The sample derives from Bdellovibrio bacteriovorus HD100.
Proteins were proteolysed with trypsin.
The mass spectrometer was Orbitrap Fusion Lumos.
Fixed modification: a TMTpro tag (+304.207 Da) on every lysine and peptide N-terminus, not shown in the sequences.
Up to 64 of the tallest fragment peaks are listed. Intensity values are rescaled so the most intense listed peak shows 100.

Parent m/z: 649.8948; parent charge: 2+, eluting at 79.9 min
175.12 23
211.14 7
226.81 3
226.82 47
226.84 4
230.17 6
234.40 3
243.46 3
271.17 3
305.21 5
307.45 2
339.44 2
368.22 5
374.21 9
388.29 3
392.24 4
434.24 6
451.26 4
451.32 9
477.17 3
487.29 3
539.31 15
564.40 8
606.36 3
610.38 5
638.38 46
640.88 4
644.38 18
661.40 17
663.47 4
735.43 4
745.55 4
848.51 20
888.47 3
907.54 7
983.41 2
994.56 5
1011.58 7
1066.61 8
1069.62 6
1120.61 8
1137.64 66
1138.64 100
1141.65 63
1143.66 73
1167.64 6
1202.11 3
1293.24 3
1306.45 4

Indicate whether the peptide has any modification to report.
Negative.

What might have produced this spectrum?
SFVPLYIR
Estimated confidence: 99%

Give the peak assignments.
175.12 y1, 271.17 y2-NH3, 305.21 whole tag, 374.21 int PLY, 392.24 b1, 434.24 y3-NH3, 451.26 y3, 487.29 int PLYI, 539.31 b2, 610.38 a3, 638.38 b3, 640.88 precursor-H2O^2+, 644.38 y5-NH3, 661.40 y5, 735.43 b4, 848.51 b5, 907.54 y7, 1011.58 b6

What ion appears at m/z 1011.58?
What appears at m/z 1011.58 is b6, namely the first 6 residues (SFVPLY), charge 1+.

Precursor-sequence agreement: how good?
The calculated value is m/z 649.8932, and the resulting error is +2.4 ppm.

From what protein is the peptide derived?
Glycoprotein endopeptidase (Bd3788, Q6MGY1), residues 210 to 217.